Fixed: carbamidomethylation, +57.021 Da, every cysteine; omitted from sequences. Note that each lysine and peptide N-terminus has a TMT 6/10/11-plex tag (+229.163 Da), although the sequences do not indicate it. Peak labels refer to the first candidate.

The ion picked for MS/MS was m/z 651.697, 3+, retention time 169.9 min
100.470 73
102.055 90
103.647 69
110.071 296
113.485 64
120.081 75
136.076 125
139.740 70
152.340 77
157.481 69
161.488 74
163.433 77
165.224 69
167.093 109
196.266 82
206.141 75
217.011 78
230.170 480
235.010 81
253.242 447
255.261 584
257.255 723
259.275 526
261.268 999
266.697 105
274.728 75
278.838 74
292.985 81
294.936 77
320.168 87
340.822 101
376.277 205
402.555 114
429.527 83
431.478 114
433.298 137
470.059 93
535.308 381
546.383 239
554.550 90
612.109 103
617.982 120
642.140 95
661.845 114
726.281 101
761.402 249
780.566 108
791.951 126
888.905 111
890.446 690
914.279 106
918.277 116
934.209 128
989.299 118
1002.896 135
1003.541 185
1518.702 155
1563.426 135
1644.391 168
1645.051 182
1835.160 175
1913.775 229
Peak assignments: 376.277 is y1; 433.298 is y2; 546.383 is y3; 535.308 is b3; 761.402 is b5; 890.446 is b6; 1003.541 is b7; 102.055 is imm(E); 120.081 is imm(F); 230.170 is cleaved tag
Rank 1: SFAPEEISAM[Oxidation]VLGK [confident, 99%]
Calculated monoisotopic mass: 1952.0694 Da
Explained intensity: 25%
Cleavages seen: 7 of 13
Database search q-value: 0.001

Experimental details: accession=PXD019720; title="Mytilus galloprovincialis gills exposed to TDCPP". This sample is of Mytilus galloprovincialis origin. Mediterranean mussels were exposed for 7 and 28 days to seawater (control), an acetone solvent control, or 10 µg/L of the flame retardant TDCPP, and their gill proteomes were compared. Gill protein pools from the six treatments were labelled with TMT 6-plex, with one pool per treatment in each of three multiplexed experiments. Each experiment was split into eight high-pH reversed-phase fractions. The sample: run type: fraction series; material: gills; mixed conditions: control, solvent control (acetone) and TDCPP 10 µg/L at 7 and 28 days; extract: high pH reversed-phase peptide fraction; fraction: fraction 6. Proteolysis: trypsin. The peptides were measured on LTQ Orbitrap Elite.